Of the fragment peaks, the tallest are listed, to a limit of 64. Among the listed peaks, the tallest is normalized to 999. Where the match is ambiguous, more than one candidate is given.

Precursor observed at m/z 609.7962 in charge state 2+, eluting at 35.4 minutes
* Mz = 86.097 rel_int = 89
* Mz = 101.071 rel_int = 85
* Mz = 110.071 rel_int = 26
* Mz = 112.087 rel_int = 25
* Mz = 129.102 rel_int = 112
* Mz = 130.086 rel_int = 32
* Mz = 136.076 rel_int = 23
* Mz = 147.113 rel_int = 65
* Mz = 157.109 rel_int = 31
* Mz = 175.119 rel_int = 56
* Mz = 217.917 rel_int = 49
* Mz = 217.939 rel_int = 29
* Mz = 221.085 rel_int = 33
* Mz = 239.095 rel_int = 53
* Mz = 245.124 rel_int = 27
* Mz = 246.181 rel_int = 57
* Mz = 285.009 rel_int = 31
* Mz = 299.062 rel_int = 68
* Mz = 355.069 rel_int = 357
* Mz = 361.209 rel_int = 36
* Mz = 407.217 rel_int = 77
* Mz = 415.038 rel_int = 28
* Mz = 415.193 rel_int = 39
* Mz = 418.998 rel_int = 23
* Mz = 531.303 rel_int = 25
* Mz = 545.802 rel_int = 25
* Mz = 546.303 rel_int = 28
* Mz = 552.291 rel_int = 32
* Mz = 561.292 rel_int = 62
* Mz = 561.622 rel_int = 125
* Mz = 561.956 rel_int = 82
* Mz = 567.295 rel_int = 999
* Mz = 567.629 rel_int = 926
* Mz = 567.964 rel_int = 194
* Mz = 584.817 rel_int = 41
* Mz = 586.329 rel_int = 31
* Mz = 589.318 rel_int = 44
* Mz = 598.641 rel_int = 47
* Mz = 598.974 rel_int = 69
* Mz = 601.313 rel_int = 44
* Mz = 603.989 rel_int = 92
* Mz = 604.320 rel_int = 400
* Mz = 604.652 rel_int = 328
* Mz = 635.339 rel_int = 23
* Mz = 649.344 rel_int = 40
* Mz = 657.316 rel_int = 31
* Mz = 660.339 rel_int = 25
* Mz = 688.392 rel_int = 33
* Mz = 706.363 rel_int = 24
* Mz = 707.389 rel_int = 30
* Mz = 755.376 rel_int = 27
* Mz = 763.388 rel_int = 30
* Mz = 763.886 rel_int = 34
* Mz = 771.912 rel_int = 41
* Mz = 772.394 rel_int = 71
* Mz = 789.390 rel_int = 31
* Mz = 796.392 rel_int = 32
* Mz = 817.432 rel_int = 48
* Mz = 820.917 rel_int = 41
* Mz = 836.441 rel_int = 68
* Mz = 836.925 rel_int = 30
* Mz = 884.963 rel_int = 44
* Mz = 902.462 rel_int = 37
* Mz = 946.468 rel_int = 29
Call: SGQEEVEVDVK
Match confidence: 90%
Close rivals: none
Mods: none; Monoisotopic mass: 1217.5776 Da; Error: +0.2 ppm; Matched intensity: 10%; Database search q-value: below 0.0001; Protein match: Mitotic deacetylase associated SANT domain protein (Mideas, E9Q2I4); Location: 890-900; Species: Mus musculus; Precursor neutral mass: 1217.578 Da
Peak labels:
  129.10 y1-H2O
  101.07 imm. Q
  147.11 y1
  246.18 y2
  817.43 y7
  589.32 y5
  361.21 y3
  688.39 y6
  130.09 y1-NH3
  946.47 y8
  245.12 a3

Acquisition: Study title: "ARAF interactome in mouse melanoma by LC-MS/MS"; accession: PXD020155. Organism(s): Mus musculus. Sample details: strain: NRAS-mutated mouse melanoma cells; material: cultured melanoma cells; medium: HAM F-12 with 10% fetal bovine serum; extract: anti-ARAF immunoprecipitation, on-bead tryptic digest. Cleaved with trypsin. The instrument in this experiment was Q Exactive HF-X; ions were fragmented by HCD.